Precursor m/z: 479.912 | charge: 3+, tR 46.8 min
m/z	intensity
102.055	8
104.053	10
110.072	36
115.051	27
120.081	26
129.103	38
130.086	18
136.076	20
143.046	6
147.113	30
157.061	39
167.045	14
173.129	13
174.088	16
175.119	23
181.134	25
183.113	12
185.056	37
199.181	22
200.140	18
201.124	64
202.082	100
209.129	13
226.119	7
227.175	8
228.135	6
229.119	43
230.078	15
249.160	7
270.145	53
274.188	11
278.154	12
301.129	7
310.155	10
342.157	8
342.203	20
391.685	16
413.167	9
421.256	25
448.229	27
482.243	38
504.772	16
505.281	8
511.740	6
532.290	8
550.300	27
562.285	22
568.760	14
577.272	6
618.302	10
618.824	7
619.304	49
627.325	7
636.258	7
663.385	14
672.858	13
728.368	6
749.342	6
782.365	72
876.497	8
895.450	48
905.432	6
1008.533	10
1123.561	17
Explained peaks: 147.113: y1, 278.154: y2, 482.243: y4, 619.304: y5, 310.155: y5^2+, 782.365: y6, 391.685: y6^2+, 895.450: y7, 448.229: y7^2+, 1008.533: y8, 504.772: y8^2+, 1123.561: y9, 562.285: y9^2+, 618.824: y10^2+, 202.082: b2, 129.103: y1-H2O, 130.086: y1-NH3, 185.056: b2-NH3, 413.167: b4-NH3, 174.088: a2, 199.181: internal II-CO, 200.140: internal NI-CO, 201.124: internal ID-CO, 227.175: internal II, 228.135: internal NI, 229.119: internal ID, 301.129: internal YH, 342.157: internal HGF, 342.203: internal IDI, 104.053: immonium M, 110.072: immonium H, 120.081: immonium F, 136.076: immonium Y, 505.281: y8^2+ 13C
Best candidate: SNIDIIYHGFMK
Match probability: 99%
Next best: n/a
Modified residues: none
Molecular formula: C66H100N16O18S
Calculated mass: 1436.7122 Da
Bonds covered: 9 of 11
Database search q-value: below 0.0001
Measured neutral mass: 1436.714 Da
Order not fixed by the main ion series: S1-N2, G9-F10

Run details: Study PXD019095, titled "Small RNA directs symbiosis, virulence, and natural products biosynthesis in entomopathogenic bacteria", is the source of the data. Sample origin: Photorhabdus laumondii. Proteins were digested with trypsin. MS instrument: Q Exactive.